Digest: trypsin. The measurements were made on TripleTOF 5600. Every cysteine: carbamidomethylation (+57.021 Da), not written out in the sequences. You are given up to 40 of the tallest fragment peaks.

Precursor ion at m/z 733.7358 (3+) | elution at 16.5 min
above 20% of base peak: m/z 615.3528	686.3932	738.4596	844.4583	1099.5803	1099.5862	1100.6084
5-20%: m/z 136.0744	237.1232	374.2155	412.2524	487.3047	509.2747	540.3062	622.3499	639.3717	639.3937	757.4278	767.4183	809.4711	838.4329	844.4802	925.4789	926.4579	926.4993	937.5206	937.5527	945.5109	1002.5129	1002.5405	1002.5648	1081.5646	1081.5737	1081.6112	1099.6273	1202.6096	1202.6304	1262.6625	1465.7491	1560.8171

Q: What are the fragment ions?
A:
- 374.2155: y3
- 487.3047: y4
- 615.3528: y5
- 686.3932: y6
- 757.4278: y7
- 844.4583: y8
- 945.5109: y9
- 1002.5405: y10
- 1099.5862: y11
- 1262.6625: y12
- 1560.8171: y15
- 412.2524: b4
- 540.3062: b5
- 639.3717: b6
- 738.4596: b7
- 937.5527: b9
- 1100.6084: b10
- 1081.5737: y11-H2O
- 622.3499: b6-NH3
- 136.0744: Imm-Y

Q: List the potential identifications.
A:
  GILQQVVAQYPGTSAAQLAQR (99%)

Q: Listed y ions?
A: y3, y4, y5, y6, y7, y8, y9, y10, y11, y12 and y15.